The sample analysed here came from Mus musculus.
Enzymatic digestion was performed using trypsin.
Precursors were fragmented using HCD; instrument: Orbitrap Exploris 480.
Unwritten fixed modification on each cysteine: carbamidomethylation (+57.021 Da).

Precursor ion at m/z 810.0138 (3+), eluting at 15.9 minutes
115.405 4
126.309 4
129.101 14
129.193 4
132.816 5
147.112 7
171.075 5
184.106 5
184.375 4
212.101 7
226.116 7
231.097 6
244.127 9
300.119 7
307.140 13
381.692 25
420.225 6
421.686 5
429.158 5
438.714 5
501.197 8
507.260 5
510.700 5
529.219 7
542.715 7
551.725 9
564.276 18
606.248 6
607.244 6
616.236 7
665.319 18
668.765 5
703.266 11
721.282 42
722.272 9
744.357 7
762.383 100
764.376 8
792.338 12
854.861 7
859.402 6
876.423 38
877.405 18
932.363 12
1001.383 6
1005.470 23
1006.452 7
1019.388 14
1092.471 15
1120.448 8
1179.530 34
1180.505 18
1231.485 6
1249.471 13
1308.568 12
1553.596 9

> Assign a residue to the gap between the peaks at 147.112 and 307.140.
The difference is 160.028, which corresponds to cysteine (C) with carbamidomethylation, residue mass 160.031.

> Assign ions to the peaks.
mz,ion
129.101,y1-H2O
147.112,y1
184.106,internal-PN-CO
212.101,internal-PN
226.116,b2-H2O
231.097,internal-TE
244.127,b2
307.140,y2
381.692,y7++
420.225,y3
438.714,y8++
501.197,b9-H2O++
507.260,y4
529.219,internal-PNSTE
551.725,b10-H2O++
564.276,y5
606.248,b5
616.236,b11-H2O++
665.319,y6
668.765,b12++
703.266,b6-H2O
721.282,b6
744.357,y7-H2O
762.383,y7
859.402,y8-NH3
876.423,y8
932.363,b8
1001.383,b9-H2O
1005.470,y9
1019.388,b9
1092.471,y10
1120.448,b10
1179.530,y11
1231.485,b11-H2O
1249.471,b11
1308.568,y12

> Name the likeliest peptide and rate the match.
DKTCTDPNSTESSENPTGSLCK
Probability correct: 99%

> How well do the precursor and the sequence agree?
+1.2 ppm, based on a calculated m/z of 810.0128.

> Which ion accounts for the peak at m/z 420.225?
Peak m/z 420.225 -> y3: the last 3 residues (LCK), charge 1+.

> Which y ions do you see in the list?
y1, y2, y3, y4, y5, y6, y7, y8, y9, y10, y11 and y12.